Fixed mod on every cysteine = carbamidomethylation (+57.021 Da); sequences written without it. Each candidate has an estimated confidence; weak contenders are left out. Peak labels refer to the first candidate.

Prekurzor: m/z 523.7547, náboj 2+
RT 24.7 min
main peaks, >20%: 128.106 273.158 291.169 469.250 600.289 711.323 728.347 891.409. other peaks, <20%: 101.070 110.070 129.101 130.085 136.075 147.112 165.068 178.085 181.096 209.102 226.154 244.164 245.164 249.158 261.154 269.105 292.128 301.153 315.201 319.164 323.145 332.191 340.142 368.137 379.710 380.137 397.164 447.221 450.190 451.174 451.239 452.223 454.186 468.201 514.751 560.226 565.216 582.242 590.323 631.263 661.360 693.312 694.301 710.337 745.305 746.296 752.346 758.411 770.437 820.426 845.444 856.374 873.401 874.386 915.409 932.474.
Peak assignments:
ion	m/z
immonium Q	101.07
immonium H	110.07
a1	128.11
y1-H2O	129.10
y1-NH3	130.09
immonium Y	136.08
y1	147.11
internal HA	209.10
y2	261.15
internal MH	269.11
a2	291.17
internal YQ	292.13
b2-H2O	301.15
b2	319.16
internal HAN	323.15
y3	332.19
internal MHA	340.14
internal QMH	397.16
b3	447.22
y4-H2O	451.24
y4-NH3	452.22
internal MHAN	454.19
internal QMHA	468.20
y4	469.25
p-H2O++	514.75
internal YQMH	560.23
y5	600.29
y6-NH3	711.32
y6	728.35
y7-NH3	874.39
y7	891.41
Call: (+42.01)-IYQMHANK - moderate, 80%; none of these - very weak, 20%
Observed mass: 1045.495 Da

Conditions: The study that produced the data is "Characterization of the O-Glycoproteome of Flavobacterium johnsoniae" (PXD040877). Taxon: Flavobacterium johnsoniae UW101. Experimental condition: strain: UW101; material: soluble fraction; extract: SDS-PAGE gel bands, trypsin digest. Cleaved with trypsin. What were the spectra measured on? Orbitrap Fusion Lumos.